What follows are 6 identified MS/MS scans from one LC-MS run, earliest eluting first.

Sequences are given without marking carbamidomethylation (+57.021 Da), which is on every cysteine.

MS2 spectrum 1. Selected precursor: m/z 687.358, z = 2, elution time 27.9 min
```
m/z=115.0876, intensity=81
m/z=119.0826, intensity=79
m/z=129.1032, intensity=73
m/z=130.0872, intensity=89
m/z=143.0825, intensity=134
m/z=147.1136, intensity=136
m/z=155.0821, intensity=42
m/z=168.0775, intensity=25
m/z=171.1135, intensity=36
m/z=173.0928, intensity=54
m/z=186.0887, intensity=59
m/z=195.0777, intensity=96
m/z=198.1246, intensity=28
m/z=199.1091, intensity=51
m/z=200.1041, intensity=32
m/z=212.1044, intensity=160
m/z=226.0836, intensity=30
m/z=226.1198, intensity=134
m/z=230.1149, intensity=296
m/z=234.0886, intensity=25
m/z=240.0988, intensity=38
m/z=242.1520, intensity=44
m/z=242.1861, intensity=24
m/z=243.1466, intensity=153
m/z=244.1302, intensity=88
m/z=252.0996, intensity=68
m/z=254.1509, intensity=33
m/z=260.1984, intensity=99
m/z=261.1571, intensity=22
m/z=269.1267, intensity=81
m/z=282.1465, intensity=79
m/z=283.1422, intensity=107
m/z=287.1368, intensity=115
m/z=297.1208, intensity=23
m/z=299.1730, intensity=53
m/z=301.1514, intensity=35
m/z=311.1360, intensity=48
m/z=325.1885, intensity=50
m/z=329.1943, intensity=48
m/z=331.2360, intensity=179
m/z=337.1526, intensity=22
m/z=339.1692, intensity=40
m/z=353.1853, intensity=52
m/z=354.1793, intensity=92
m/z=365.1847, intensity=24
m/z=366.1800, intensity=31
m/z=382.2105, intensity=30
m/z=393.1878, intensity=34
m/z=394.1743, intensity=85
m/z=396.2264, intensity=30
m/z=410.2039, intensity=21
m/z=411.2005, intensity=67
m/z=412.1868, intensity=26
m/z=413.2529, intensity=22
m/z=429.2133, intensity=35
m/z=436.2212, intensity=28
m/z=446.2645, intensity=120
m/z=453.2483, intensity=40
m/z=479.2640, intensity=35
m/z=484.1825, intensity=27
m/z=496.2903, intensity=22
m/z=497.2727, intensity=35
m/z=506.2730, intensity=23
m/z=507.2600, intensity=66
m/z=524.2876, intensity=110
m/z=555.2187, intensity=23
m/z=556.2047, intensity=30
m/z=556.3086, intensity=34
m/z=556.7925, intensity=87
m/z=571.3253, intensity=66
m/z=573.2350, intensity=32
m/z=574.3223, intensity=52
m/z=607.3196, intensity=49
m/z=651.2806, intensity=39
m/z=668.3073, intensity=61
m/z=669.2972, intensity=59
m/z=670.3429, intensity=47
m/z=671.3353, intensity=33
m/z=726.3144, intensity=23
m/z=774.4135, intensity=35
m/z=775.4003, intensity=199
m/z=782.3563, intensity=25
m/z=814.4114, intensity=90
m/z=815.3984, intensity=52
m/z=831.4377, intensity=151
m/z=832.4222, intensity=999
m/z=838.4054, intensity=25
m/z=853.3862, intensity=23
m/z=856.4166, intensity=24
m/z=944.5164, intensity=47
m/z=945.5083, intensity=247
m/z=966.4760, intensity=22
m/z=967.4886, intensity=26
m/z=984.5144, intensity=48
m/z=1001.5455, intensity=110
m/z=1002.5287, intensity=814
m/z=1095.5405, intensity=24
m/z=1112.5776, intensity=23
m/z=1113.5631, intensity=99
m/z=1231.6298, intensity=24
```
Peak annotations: [(147.1136, "y1 +K"), (260.1984, "y2 +L"), (331.2360, "y3 +A"), (446.2645, "y4 +N[+0.9840]"), (574.3223, "y5 +Q"), (775.4003, "y7 +SN"), (832.4222, "y8 +G"), (945.5083, "y9 +L"), (1002.5287, "y10 +G"), (1231.6298, "y12 +TQ"), (143.0825, "b2 +AA"), (244.1302, "b3 +T"), (429.2133, "b5 +QG"), (129.1032, "y1-H2O"), (130.0872, "y1-NH3"), (242.1861, "y2-H2O"), (671.3353, "y6-NH3"), (814.4114, "y8-H2O"), (815.3984, "y8-NH3"), (984.5144, "y10-H2O"), (1112.5776, "y11-H2O"), (1113.5631, "y11-NH3"), (556.7925, "y11-H2O++"), (607.3196, "y12-H2O++"), (226.1198, "b3-H2O"), (354.1793, "b4-H2O"), (411.2005, "b5-H2O"), (412.1868, "b5-NH3"), (524.2876, "b6-H2O"), (115.0876, "a2"), (155.0821, "int. AT-H2O"), (171.1135, "int. GL"), (173.0928, "int. AT"), (186.0887, "int. QG"), (212.1044, "int. TQ-H2O"), (230.1149, "int. TQ"), (269.1267, "int. TQG-H2O"), (283.1422, "int. ATQ-H2O"), (287.1368, "int. TQG"), (299.1730, "int. QGL"), (301.1514, "int. ATQ")]
Peptide: AATQGLGSNQN[+0.9840]ALK [firm]
Calculated mass: 1372.6947 Da
Intensity explained: 68%
Cleavages seen: 11 of 13
Taxon: Homo sapiens
Observed mass: 1372.701 Da

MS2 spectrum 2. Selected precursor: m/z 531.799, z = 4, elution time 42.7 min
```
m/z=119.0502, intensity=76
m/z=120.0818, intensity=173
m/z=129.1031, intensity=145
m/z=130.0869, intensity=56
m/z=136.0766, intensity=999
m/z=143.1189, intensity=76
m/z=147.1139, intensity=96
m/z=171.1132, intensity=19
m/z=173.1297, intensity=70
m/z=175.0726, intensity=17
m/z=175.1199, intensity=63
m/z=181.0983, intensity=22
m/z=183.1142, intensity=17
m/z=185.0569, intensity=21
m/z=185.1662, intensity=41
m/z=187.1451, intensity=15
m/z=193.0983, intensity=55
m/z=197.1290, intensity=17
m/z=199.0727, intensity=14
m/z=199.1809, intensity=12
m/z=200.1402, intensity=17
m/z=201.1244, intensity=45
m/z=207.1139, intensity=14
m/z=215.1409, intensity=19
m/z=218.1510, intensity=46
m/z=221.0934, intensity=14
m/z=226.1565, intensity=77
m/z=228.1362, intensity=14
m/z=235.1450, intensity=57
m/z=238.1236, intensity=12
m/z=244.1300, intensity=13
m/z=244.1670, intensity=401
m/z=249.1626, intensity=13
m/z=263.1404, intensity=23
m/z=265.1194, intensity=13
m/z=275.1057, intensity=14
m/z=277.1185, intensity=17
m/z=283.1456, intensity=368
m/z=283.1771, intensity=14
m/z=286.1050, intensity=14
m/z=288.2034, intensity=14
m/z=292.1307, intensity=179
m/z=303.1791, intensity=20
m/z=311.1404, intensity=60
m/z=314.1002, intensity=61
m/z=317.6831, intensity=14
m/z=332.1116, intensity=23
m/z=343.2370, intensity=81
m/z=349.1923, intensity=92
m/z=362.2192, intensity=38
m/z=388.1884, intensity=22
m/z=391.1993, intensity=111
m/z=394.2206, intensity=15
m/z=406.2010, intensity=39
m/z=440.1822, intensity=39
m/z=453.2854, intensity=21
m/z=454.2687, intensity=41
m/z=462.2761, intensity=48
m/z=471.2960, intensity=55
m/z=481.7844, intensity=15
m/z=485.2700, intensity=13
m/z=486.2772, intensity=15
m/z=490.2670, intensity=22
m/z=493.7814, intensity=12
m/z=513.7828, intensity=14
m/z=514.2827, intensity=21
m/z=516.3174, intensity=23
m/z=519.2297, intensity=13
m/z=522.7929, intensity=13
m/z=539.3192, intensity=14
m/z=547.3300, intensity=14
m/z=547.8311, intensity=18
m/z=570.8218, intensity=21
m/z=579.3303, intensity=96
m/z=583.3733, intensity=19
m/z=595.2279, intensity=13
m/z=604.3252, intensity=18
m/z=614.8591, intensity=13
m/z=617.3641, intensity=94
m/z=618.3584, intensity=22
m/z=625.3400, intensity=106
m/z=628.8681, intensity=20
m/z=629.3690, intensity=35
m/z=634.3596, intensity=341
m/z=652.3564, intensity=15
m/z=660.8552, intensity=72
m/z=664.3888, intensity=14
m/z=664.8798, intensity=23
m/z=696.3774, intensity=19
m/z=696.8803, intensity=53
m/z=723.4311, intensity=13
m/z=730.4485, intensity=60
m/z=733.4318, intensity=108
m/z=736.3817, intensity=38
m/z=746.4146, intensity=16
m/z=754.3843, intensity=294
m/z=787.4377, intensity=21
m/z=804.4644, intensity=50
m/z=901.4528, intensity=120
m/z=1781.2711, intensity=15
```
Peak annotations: [(147.1139, "y1 +K"), (244.1670, "y2 +P"), (343.2370, "y3 +V"), (471.2960, "y4 +Q"), (634.3596, "y5 +Y"), (317.6831, "y5++"), (733.4318, "y6 +V"), (804.4644, "y7 +A"), (583.3733, "b5"), (787.4377, "b7 +GM[+15.9949]"), (394.2206, "b7++"), (579.3303, "b11++"), (660.8552, "b12++ +Y"), (696.3774, "b13++ +A"), (129.1031, "y1-H2O"), (130.0869, "y1-NH3"), (226.1565, "y2-H2O"), (453.2854, "y4-H2O"), (454.2687, "y4-NH3"), (604.3252, "y11-NH3++"), (723.4311, "b7-CH4SO"), (485.2700, "b9-H2O++"), (570.8218, "b11-NH3++"), (652.3564, "b12-NH3++"), (143.1189, "int. IG-CO"), (171.1132, "int. IG"), (173.1297, "int. LS-CO"), (183.1142, "int. LS-H2O"), (193.0983, "int. GY-CO"), (197.1290, "int. VP"), (200.1402, "int. QV-CO"), (201.1244, "int. LS"), (221.0934, "int. GY"), (228.1362, "int. QV"), (235.1450, "int. VY-CO"), (263.1404, "int. VY"), (292.1307, "int. YQ"), (391.1993, "int. VYQ"), (490.2670, "int. VYQV"), (136.0766, "immonium Y")]
Peptide: KRIGQGM[+15.9949]LSIGYAVYQVPK [firm]
Calculated mass: 2123.1561 Da
Intensity explained: 58%
Cleavages seen: 10 of 18
Taxon: Homo sapiens
Observed mass: 2123.167 Da

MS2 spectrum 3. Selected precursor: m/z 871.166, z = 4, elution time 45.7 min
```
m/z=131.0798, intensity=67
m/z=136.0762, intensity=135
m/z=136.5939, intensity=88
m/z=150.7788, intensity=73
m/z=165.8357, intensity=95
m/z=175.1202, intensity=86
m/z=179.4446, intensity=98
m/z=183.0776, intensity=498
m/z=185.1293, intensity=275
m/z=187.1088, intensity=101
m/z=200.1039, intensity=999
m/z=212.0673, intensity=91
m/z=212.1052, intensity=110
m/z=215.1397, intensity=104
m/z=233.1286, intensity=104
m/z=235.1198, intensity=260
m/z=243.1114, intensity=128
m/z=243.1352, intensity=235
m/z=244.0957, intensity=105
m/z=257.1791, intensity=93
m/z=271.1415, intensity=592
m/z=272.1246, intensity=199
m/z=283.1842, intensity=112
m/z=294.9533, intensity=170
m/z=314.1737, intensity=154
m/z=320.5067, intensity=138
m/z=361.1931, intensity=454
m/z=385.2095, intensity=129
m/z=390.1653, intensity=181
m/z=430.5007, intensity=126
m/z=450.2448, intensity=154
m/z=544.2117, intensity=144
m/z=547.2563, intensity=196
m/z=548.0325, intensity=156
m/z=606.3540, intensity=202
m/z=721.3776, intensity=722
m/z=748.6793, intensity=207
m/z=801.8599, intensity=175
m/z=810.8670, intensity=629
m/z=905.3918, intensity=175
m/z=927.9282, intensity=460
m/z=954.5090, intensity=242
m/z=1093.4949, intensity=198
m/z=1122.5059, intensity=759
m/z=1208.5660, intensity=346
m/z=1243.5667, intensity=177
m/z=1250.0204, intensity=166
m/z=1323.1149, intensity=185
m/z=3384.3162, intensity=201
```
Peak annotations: [(175.1202, "y1 +R"), (606.3540, "y4 +QFR"), (721.3776, "y5 +D"), (361.1931, "y5++"), (1093.4949, "y8 +QED"), (547.2563, "y8++"), (810.8670, "y13++"), (927.9282, "y15++ +PH"), (1122.5059, "y18++ +PYE"), (748.6793, "y18+++"), (1243.5667, "y21++ +AGN"), (200.1039, "b2 +AQ"), (271.1415, "b3 +A"), (801.8599, "y13-H2O++"), (183.0776, "b2-NH3"), (185.1293, "int. AL"), (212.1052, "int. NP"), (215.1397, "int. LE-CO"), (235.1198, "int. PH"), (243.1114, "int. AGN"), (243.1352, "int. LE"), (244.0957, "int. DQ"), (272.1246, "int. GDV"), (314.1737, "int. ALE"), (385.2095, "int. IGDV"), (390.1653, "int. PYE"), (136.0762, "immonium Y")]
Peptide: AQALEIGDVVAGNPYEPHPSEVDQEDDQFRR [good]
Calculated mass: 3480.6182 Da
Intensity explained: 73%
Cleavages seen: 10 of 30
Taxon: Homo sapiens
Observed mass: 3480.635 Da

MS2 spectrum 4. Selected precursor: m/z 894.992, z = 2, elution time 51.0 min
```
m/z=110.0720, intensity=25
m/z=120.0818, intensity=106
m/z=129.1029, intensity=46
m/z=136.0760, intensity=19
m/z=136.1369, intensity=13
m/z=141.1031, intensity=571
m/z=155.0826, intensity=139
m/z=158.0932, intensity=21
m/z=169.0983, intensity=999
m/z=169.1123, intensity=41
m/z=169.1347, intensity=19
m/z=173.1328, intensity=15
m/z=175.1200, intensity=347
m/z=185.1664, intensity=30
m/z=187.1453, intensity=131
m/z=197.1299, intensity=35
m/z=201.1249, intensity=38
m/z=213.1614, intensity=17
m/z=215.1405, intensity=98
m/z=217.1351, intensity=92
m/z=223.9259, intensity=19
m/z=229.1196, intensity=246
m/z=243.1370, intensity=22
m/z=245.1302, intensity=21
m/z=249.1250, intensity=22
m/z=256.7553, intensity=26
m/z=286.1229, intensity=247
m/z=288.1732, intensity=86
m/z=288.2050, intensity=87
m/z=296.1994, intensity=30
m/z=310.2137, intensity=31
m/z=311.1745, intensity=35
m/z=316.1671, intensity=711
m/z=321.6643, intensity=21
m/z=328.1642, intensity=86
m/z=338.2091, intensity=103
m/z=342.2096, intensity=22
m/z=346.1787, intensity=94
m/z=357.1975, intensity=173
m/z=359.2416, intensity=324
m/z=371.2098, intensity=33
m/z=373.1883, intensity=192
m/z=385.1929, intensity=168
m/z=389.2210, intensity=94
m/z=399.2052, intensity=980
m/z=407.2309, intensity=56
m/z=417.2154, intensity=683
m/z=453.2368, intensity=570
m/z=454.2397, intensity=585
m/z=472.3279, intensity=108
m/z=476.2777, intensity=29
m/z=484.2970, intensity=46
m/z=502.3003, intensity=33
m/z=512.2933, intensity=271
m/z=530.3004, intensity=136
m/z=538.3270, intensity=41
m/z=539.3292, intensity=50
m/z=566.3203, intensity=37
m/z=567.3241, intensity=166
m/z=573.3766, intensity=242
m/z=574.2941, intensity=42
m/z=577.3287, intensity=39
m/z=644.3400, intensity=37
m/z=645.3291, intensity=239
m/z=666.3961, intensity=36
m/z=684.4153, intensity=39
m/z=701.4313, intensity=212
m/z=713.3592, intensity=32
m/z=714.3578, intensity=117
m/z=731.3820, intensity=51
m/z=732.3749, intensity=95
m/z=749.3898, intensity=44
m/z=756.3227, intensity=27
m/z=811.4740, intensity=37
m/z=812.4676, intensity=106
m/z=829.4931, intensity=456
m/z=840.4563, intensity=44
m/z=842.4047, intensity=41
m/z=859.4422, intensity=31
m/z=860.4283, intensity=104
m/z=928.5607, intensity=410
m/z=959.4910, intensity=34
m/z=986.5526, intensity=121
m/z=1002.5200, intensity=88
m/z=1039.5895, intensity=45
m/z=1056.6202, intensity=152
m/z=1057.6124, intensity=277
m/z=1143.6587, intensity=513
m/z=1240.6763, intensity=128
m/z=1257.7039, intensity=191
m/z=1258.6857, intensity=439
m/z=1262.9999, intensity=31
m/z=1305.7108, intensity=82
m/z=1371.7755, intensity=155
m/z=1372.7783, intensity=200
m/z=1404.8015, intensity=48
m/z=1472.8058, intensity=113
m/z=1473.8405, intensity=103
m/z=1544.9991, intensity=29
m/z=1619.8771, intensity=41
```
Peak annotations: [(175.1200, "y1 +R"), (288.2050, "y2 +L"), (359.2416, "y3 +A"), (472.3279, "y4 +I"), (573.3766, "y5 +T"), (701.4313, "y6 +Q"), (829.4931, "y7 +Q"), (928.5607, "y8 +V"), (1056.6202, "y9 +Q"), (1143.6587, "y10 +S"), (1257.7039, "y11 +N"), (158.0932, "y1-NH3"), (684.4153, "y6-NH3"), (811.4740, "y7-H2O"), (812.4676, "y7-NH3"), (1039.5895, "y9-NH3"), (1240.6763, "y11-NH3"), (120.0818, "immonium F")]
Peptide: [+42.0106]-AGFTLNSQVQQTIALR [firm]
Calculated mass: 1787.9530 Da
Intensity explained: 24%
Cleavages seen: 11 of 15
Taxon: Homo sapiens
Observed mass: 1787.969 Da

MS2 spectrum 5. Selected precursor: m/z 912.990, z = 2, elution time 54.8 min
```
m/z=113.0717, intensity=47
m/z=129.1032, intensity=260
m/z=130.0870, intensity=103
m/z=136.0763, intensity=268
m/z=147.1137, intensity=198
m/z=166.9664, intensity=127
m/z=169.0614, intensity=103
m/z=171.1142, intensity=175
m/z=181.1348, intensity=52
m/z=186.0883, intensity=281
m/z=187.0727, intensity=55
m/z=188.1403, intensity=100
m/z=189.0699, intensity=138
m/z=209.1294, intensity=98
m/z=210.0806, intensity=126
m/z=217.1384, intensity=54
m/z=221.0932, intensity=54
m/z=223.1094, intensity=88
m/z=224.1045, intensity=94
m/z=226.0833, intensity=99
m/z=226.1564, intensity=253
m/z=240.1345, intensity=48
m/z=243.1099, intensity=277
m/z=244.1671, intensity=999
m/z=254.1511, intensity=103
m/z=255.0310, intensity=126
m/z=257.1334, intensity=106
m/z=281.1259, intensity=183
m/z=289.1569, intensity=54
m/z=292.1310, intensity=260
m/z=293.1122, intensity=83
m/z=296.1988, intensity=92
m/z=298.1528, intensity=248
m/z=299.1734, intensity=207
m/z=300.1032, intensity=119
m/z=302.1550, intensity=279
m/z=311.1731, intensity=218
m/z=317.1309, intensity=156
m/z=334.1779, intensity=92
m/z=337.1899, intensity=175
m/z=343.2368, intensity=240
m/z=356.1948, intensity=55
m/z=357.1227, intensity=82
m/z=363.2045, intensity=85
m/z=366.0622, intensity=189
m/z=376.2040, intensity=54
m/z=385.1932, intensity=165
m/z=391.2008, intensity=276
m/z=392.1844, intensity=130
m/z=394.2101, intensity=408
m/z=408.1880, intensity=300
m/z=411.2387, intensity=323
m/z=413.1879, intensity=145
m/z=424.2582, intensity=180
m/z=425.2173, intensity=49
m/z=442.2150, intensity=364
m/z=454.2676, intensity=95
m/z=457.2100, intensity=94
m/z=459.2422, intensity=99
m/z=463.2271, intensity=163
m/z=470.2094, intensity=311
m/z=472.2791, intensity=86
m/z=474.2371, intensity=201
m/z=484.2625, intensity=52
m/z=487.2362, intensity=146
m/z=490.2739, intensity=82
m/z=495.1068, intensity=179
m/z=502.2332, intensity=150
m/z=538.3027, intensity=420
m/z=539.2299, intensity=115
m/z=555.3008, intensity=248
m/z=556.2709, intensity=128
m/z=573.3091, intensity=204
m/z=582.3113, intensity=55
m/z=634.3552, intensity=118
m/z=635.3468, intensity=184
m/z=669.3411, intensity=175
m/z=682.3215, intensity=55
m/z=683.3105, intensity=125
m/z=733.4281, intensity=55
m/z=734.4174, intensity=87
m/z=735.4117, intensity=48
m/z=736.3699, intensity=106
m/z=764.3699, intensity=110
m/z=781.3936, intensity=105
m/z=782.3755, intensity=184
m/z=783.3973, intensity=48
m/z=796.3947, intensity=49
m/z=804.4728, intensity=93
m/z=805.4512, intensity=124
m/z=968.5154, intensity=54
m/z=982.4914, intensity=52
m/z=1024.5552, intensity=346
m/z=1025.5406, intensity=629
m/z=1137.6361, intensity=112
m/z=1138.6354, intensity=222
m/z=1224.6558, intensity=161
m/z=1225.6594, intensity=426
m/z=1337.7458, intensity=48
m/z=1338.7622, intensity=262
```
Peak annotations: [(147.1137, "y1 +K"), (244.1671, "y2 +P"), (343.2368, "y3 +V"), (472.2791, "y4 +Q[+0.9840]"), (635.3468, "y5 +Y"), (734.4174, "y6 +V"), (805.4512, "y7 +A"), (968.5154, "y8 +Y"), (1025.5406, "y9 +G"), (1225.6594, "y11 +SI"), (171.1142, "b2 +IG"), (299.1734, "b3 +Q"), (356.1948, "b4 +G"), (487.2362, "b5 +M"), (129.1032, "y1-H2O"), (130.0870, "y1-NH3"), (226.1564, "y2-H2O"), (454.2676, "y4-H2O"), (470.2094, "b5-NH3"), (582.3113, "b6-H2O"), (669.3411, "b7-H2O"), (459.2422, "a5"), (243.1099, "int. GQG"), (292.1310, "int. GYA"), (302.1550, "int. GML"), (317.1309, "int. QGM"), (334.1779, "int. IGY"), (391.2008, "int. GYAV"), (392.1844, "int. VYQ[+0.9840]"), (136.0763, "immonium Y")]
Peptide: IGQGMLSIGYAVYQ[+0.9840]VPK [firm]
Calculated mass: 1823.9492 Da
Intensity explained: 41%
Cleavages seen: 14 of 16
Taxon: Homo sapiens
Observed mass: 1823.965 Da

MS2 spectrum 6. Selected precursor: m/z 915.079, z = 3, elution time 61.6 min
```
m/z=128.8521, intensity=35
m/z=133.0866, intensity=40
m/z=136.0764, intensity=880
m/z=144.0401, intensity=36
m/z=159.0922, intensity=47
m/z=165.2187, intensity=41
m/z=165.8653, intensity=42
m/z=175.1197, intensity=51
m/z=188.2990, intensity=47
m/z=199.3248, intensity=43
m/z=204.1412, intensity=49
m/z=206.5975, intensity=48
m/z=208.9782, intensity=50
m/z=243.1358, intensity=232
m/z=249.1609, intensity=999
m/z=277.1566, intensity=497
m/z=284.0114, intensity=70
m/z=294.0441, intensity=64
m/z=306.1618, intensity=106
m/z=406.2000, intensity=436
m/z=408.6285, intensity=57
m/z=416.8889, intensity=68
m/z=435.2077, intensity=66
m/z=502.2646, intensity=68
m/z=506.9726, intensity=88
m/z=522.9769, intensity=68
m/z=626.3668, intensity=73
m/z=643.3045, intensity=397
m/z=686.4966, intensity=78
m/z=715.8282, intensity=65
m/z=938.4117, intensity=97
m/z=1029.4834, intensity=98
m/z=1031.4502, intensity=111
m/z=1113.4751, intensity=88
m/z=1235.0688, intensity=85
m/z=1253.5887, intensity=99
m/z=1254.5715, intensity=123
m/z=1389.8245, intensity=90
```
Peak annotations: [(175.1197, "y1 +R"), (306.1618, "y2 +M"), (435.2077, "y3 +E"), (643.3045, "y5 +AH"), (1029.4834, "y9"), (1253.5887, "y11 +HS"), (938.4117, "y16++"), (1031.4502, "y17++ +W"), (277.1566, "b2 +YL"), (406.2000, "b3 +E"), (249.1609, "a2"), (243.1358, "int. LE"), (136.0764, "immonium Y"), (159.0922, "immonium W")]
Peptide: YLEIYWETDYNHSGTIDAHEMR [good]
Calculated mass: 2742.2020 Da
Intensity explained: 73%
Cleavages seen: 10 of 21
Taxon: Homo sapiens
Observed mass: 2742.215 Da

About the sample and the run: Organism: Homo sapiens. The sample was digested using trypsin. Fragmentation method: HCD.